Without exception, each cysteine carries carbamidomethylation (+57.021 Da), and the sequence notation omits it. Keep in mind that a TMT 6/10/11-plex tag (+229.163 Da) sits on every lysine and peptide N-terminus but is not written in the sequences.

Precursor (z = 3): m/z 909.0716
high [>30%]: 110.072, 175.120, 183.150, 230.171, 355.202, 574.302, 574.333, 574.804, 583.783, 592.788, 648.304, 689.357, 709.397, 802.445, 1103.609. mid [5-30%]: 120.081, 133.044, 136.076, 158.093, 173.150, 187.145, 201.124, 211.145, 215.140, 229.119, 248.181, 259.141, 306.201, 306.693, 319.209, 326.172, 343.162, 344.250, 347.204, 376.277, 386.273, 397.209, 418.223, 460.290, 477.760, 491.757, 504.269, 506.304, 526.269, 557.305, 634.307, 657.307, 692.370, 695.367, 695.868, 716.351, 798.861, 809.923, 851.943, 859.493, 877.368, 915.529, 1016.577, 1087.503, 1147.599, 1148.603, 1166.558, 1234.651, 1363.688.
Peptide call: RHADGS(+79.97)FS(+79.97)DEMSTILDNLATR
Confidence in the match: 0.75
Other possibilities: RHADGS(+79.97)FSDEMS(+79.97)TILDNLATR (confidence 0.25)
Protein: Pro-glucagon (Gcg, P55095)
Fragment annotation for the first candidate: y1 = 175.120 | y3 = 347.204 | y4 = 460.290 | y5 = 574.333 | y6 = 689.357 | y7 = 802.445 | y8 = 915.529 | y9 = 1016.577 | y10 = 1103.609 | y11 = 1234.651 | y12 = 1363.688 | b1 = 386.273 | b4 = 709.397 | b4 2+ = 355.202 | y1-NH3 = 158.093 | y2-NH3 = 259.141 | y5-NH3 = 557.305 | b2-NH3 = 506.304 | b4-NH3 = 692.370 | b6-H3PO4 2+ = 418.223 | b7-H3PO4 2+ = 491.757 | int(TI-CO) = 187.145 | int(LD-CO) = 201.124 | int(TI) = 215.140 | int(LD) = 229.119 | int(LDN) = 343.162 | immonium H = 110.072 | immonium F = 120.081 | intact tag = 230.171

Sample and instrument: In terms of species, the sample is from Mus musculus. Conditions of this sample: strain: C57BL/6J; material: pancreatic islets.